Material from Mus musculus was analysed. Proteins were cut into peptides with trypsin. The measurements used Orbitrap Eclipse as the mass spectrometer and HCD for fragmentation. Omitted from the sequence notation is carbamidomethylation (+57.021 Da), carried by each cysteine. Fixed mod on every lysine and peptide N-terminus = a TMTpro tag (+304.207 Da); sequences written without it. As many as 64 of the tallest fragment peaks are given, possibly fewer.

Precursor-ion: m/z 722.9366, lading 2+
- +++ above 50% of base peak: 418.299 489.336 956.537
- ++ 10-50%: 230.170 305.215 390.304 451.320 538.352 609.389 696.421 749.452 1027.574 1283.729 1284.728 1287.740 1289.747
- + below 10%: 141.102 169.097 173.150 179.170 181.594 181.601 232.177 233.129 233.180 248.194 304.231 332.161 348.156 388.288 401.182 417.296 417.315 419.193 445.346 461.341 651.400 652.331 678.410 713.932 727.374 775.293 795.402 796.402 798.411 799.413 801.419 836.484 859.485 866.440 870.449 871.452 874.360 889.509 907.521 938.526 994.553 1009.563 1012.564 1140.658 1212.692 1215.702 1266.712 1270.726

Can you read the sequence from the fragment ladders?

The precursor, m/z 722.9366 with charge state 2+, has neutral mass 1443.859 Da.

Reading from the C-terminal end, the y series starts at water plus a proton (19.018):
y1 451.320: +432.302 = K(+304.21)
y2 538.352: +87.032 = S
y3 609.389: +71.037 = A
y4 696.421: +87.032 = S
y5 859.485: +163.064 = Y
y6 956.537: +97.052 = P
y7 1027.574: +71.037 = A
The gap from the last y ion to the whole peptide (MH+) is 417.29, which corresponds to L/I with the terminal +304.21

b ions in order from the N-terminus, measured from a proton (1.007):
b1 418.299: +417.292 = L/I with the terminal +304.21
b2 489.336: +71.037 = A
b4 749.452: +260.116 = a gap that may be L/I + M(+15.99), or P + Y (this step gives no order)
b5 836.484: +87.032 = S
b6 907.521: +71.037 = A
b7 994.553: +87.032 = S
The gap from the last b ion to the whole peptide (MH+, less water) is 432.30, which corresponds to K(+304.21)

The match is IAPYSASK (calculated mass 1443.858 Da). The ladders do not distinguish L from I.

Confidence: confident
Marked peaks: 141.102 = int(AP-CO), 169.097 = int(AP), 305.215 = whole tag, 332.161 = int(APY), 348.156 = int(PYS), 390.304 = a1, 418.299 = b1, 419.193 = int(APYS), 451.320 = y1, 461.341 = a2, 489.336 = b2, 538.352 = y2, 609.389 = y3, 678.410 = y4-H2O, 696.421 = y4, 713.932 = prec-H2O++, 749.452 = b4, 836.484 = b5, 859.485 = y5, 889.509 = b6-H2O, 907.521 = b6, 938.526 = y6-H2O, 956.537 = y6, 994.553 = b7, 1009.563 = y7-H2O, 1027.574 = y7